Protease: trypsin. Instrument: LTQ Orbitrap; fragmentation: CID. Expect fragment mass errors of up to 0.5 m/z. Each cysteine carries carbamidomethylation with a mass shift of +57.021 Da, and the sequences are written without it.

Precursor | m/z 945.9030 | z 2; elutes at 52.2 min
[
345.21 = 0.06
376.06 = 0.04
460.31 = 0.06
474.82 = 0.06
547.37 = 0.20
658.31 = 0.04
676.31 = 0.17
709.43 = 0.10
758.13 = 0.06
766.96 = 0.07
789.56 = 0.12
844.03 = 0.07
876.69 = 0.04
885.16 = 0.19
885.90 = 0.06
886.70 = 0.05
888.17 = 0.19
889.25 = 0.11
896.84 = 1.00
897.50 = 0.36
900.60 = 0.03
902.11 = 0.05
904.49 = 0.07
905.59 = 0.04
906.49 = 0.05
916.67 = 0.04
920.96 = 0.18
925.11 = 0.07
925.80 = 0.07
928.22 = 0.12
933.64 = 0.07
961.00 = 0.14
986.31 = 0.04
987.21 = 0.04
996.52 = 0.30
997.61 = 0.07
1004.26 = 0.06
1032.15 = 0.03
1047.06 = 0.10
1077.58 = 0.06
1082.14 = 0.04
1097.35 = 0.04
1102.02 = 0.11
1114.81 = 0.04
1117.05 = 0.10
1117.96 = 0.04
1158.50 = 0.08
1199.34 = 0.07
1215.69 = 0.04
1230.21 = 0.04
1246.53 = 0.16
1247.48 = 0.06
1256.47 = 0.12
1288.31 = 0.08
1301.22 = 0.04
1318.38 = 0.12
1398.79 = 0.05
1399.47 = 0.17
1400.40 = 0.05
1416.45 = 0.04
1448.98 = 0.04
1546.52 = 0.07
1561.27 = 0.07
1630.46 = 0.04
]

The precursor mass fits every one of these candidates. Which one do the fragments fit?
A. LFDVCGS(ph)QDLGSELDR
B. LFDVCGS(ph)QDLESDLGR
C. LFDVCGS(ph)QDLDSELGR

The answer is B, LFDVCGS(ph)QDLESDLGR. How many b and y ions match? 15 for A, 19 for B and 17 for C.

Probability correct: 0.99
Assigned peaks: 345.21: y3 | 376.06: b3 | 460.31: y4 | 547.37: y5 | 658.31: y6-H2O | 676.31: y6 | 766.96: y14-H3PO4 2+ | 789.56: y7 | 896.84: parent-H3PO4 2+ | 904.49: y8 | 905.59: y8 isotope | 1004.26: b9-H3PO4 | 1158.50: y11-H3PO4 | 1199.34: y10 | 1246.53: b11-H3PO4 | 1247.48: b11-H3PO4 isotope | 1256.47: y11 | 1318.38: y12-H3PO4 | 1399.47: y12-NH3 | 1400.40: y12-NH3 isotope | 1416.45: y12 | 1546.52: b13